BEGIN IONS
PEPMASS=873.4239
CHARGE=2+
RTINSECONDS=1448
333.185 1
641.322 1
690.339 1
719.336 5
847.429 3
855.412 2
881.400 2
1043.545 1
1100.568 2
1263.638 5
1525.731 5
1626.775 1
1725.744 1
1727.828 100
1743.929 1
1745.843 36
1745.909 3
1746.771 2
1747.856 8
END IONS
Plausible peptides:
  TTFDYGTIKPSSDGTR (90%)
PTMs: none | Formula: C75H116N20O28 | Monoisotopic mass: 1744.8268 Da | Mass error: +3.7 ppm | Bond coverage: 4 of 15 | Stretches of unproven order: T1-D4, Y5-I8, P10-D13, G14-R16
Annotation: 1745.843 precursor; 1525.731 y14-H2O; 719.336 y7; 1263.638 y12-H2O; 847.429 y8; 1100.568 y11-H2O; 881.400 b8-H2O; 1626.775 y15-H2O; 333.185 y3; 1043.545 y10-H2O; 690.339 y13-NH3++; 641.322 y12++

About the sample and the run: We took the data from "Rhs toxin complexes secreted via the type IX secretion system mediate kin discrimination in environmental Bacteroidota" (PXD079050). Organism(s): Chryseobacterium nematophagum. The sample: material: culture supernatant (secreted proteins); time: overnight culture; extract: TCA precipitation. The digesting enzyme was trypsin. The instrument was timsTOF HT.